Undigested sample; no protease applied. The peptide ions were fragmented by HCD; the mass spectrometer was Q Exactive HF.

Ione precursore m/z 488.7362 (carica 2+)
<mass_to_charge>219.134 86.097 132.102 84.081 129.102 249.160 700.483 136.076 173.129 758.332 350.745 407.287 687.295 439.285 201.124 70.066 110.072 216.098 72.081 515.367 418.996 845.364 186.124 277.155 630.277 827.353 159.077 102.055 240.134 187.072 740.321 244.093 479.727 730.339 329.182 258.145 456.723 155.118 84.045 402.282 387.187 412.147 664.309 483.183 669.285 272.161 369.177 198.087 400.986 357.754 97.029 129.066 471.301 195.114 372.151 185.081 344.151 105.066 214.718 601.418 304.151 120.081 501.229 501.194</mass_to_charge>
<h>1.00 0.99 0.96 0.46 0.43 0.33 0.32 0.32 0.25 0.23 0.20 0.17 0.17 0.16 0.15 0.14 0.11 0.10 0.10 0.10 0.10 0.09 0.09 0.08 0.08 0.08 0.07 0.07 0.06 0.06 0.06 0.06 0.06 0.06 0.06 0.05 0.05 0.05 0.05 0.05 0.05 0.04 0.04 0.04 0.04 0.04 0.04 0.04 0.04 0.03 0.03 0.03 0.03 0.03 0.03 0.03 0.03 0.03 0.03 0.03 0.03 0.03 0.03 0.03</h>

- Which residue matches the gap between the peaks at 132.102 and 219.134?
  That is a gap of 87.032, so it matches serine (S) (residue mass 87.032).

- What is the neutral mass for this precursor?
  The calculation (m/z − 1.00728) × 2 returns 975.458 Da.

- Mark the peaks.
  132.102 is y1 +L; 219.134 is y2 +S; 258.145 is b2 +KE; 329.182 is b3 +A; 501.229 is b5 +GD; 630.277 is b6 +E; 758.332 is b7 +Q; 845.364 is b8 +S; 201.124 is y2-H2O; 240.134 is b2-H2O; 369.177 is b4-NH3; 740.321 is b7-H2O; 827.353 is b8-H2O; 730.339 is a7; 479.727 is parent-H2O++; 129.066 is int. AG; 198.087 is int. QS-H2O; 216.098 is int. QS; 244.093 is int. AGD; 84.045 is imm. E-H2O; 84.081 is imm. K-NH3; 86.097 is imm. L/I; 102.055 is imm. E

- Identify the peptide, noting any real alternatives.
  {"KEAGDEQSL": "almost certain, 99%"}

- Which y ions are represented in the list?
  y1 and y2.